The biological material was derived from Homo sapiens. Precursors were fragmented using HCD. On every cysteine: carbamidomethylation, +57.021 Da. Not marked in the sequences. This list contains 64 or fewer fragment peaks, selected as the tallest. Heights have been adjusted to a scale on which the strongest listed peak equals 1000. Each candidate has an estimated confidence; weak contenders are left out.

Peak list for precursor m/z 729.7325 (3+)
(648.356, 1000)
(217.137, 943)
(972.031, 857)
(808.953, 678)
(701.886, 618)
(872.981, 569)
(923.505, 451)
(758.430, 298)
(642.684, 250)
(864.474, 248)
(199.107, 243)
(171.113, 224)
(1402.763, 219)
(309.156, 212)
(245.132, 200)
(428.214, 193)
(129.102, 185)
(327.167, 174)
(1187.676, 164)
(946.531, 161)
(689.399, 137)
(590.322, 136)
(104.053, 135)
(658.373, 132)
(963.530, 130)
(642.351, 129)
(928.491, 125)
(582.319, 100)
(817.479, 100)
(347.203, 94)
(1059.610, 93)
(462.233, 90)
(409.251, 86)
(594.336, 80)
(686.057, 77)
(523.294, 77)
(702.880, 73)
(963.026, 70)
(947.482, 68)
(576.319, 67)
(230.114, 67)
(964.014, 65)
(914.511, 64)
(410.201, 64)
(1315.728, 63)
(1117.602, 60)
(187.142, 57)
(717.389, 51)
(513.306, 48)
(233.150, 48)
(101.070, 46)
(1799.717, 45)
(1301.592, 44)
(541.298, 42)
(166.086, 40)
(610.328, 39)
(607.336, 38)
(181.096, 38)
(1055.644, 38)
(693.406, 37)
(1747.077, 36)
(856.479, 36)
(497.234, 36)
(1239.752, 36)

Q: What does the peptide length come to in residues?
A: Length: 20 residues.

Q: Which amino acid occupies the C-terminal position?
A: That is arginine (R).

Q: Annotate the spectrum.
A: 101.07 imm. Q, 104.05 imm. M, 171.11 internal-PT-CO, 181.10 internal-PT-H2O, 199.11 internal-PT, 217.14 a2, 230.11 internal-TQ, 245.13 b2, 309.16 internal-PTQ-H2O, 327.17 internal-PTQ, 347.20 y3, 409.25 y7++, 428.21 internal-PTQT, 462.23 y4, 541.30 internal-PTQTI, 590.32 y5, 594.34 y11++, 648.36 y18+++, 658.37 y12++, 689.40 y6, 701.89 y13++, 758.43 y14++, 808.95 y15++, 817.48 y7, 864.47 y16-NH3++, 872.98 y16++, 923.51 y17++, 946.53 y8, 963.03 y18-H2O++, 963.53 y18-H2O++ isotope, 972.03 y18++, 1059.61 y9, 1187.68 y11, 1315.73 y12, 1402.76 y13

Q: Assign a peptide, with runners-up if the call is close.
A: MLPTQTISQGAIEKVKDATR
Estimated confidence: 99%